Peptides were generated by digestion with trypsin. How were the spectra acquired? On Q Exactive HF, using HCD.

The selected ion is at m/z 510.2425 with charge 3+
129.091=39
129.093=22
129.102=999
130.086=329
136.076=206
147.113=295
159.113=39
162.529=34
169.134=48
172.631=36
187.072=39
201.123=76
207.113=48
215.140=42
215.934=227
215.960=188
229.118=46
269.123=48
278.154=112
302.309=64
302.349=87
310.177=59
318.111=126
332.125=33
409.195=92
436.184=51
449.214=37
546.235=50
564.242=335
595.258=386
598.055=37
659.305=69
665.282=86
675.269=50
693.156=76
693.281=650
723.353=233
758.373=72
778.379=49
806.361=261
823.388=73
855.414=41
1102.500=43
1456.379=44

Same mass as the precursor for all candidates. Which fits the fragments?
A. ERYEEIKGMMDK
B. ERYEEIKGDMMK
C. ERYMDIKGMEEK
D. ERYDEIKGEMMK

Option D, ERYDEIKGEMMK. Totals of matched b and y ions: 2 for A, 4 for B, 2 for C and 9 for D.

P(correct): 0.99
Peak labels:
- 129.102: y1-H2O
- 130.086: y1-NH3
- 136.076: immonium Y
- 147.113: y1
- 187.072: int(GE)
- 269.123: b2-NH3
- 278.154: y2
- 318.111: int(GEM)
- 409.195: y3
- 449.214: b3
- 546.235: b4-H2O
- 564.242: b4
- 595.258: y5
- 675.269: b5-H2O
- 693.281: b5
- 723.353: y6
- 806.361: b6